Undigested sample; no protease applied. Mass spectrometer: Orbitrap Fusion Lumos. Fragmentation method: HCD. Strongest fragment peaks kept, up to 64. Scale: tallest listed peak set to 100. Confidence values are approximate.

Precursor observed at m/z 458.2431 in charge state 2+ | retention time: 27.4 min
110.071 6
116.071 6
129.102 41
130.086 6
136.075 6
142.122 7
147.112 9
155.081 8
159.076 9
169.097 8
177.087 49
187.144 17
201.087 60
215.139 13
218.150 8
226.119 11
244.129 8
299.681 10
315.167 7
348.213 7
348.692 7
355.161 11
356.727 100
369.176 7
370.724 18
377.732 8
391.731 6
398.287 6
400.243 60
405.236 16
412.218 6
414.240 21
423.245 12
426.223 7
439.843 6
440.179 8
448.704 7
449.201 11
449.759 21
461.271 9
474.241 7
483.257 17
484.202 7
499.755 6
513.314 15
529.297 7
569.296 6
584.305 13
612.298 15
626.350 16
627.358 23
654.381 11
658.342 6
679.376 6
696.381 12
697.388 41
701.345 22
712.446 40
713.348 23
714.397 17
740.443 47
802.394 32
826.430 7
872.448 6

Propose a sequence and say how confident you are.
ITKDPAAEA (98%)

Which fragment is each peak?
[(187.144, "a2"), (201.087, "y2-H2O"), (215.139, "b2"), (355.161, "int DPAA"), (369.176, "int PAAE"), (412.218, "int KDPA"), (626.350, "b6"), (679.376, "b7-H2O"), (697.388, "b7"), (701.345, "y7"), (802.394, "y8"), (826.430, "b8")]
Likely interfering peptide: RLKDGGLSA, charge 2, m/z 458.76; its peaks: y2 177.087, b3 398.287, b4 513.314, b6 627.358, b7 740.443